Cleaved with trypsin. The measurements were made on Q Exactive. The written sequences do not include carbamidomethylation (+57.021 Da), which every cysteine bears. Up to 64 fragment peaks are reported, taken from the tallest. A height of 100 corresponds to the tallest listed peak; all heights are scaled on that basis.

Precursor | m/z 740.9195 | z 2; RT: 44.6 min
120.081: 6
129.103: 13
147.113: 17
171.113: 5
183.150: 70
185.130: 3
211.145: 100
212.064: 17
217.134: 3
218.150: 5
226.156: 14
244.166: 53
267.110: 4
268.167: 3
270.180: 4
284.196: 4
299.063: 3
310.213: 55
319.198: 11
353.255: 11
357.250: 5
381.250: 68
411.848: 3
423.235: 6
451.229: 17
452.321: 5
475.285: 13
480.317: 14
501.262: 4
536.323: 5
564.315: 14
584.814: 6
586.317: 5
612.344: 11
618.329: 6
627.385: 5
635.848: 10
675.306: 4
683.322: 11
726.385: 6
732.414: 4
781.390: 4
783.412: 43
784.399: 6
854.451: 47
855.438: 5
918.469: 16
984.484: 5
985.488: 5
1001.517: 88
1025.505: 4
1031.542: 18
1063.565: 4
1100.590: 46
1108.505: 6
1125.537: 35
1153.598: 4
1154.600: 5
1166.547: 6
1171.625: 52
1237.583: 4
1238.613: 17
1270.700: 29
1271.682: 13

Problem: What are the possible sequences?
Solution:
1. PLVAVFAGNHGVTAK, probability 99%

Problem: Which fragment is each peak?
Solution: {"147.113": "y1", "218.150": "y2", "319.198": "y3", "475.285": "y5", "612.344": "y6", "726.385": "y7", "783.412": "y8", "854.451": "y9", "1001.517": "y10", "501.262": "y10²⁺", "1100.590": "y11", "1171.625": "y12", "586.317": "y12²⁺", "1270.700": "y13", "635.848": "y13²⁺", "211.145": "b2", "310.213": "b3", "381.250": "b4", "480.317": "b5", "627.385": "b6", "1063.565": "b11", "129.103": "y1-H2O", "984.484": "y10-NH3", "1153.598": "y12-H2O", "1154.600": "y12-NH3", "183.150": "a2", "353.255": "a4", "452.321": "a5", "732.414": "p-NH3²⁺", "171.113": "VA internal", "270.180": "VAV internal", "284.196": "LVA internal", "120.081": "F immonium", "985.488": "y10-NH3+i"}

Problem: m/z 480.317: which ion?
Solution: The signal at m/z 480.317 corresponds to b5, namely the first 5 residues (PLVAV), charge 1+.

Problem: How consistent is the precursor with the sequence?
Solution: We calculate m/z 740.9172, so the error is +3.1 ppm.

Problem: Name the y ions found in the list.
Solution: y1, y2, y3, y5, y6, y7, y8, y9, y10, y11, y12 and y13.